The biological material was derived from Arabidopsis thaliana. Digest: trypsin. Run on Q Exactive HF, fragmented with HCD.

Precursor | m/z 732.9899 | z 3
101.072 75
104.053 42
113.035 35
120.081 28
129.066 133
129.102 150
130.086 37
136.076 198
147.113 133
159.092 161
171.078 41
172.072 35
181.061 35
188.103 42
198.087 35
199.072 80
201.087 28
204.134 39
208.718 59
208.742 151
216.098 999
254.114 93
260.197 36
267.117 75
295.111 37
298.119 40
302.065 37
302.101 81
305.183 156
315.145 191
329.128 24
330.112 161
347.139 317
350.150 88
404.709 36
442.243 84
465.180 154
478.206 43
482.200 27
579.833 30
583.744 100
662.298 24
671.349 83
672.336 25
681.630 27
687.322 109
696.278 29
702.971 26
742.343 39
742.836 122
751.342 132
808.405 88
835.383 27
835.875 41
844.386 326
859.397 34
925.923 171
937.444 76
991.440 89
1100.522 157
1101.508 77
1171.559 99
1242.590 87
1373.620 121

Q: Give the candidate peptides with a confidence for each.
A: TNMYWQMAAYEHTQHTGK (99%)

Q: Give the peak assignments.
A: 147.113 = y1 | 204.134 = y2 | 305.183 = y3 | 442.243 = y4 | 671.349 = y6 | 808.405 = y7 | 404.709 = y7^2 | 937.444 = y8 | 1100.522 = y9 | 1171.559 = y10 | 1242.590 = y11 | 1373.620 = y12 | 687.322 = y12^2 | 751.342 = y13^2 | 844.386 = y14^2 | 925.923 = y15^2 | 991.440 = y16^2 | 216.098 = b2 | 347.139 = b3 | 696.278 = b5 | 129.102 = y1-H2O | 130.086 = y1-NH3 | 742.343 = y13-H2O^2 | 742.836 = y13-NH3^2 | 835.383 = y14-H2O^2 | 835.875 = y14-NH3^2 | 198.087 = b2-H2O | 199.072 = b2-NH3 | 329.128 = b3-H2O | 330.112 = b3-NH3 | 188.103 = a2 | 267.117 = int. MY-CO | 295.111 = int. MY | 315.145 = int. WQ | 350.150 = int. YW | 478.206 = int. YWQ | 101.072 = Imm-Q | 104.053 = Imm-M | 136.076 = Imm-Y | 159.092 = Imm-W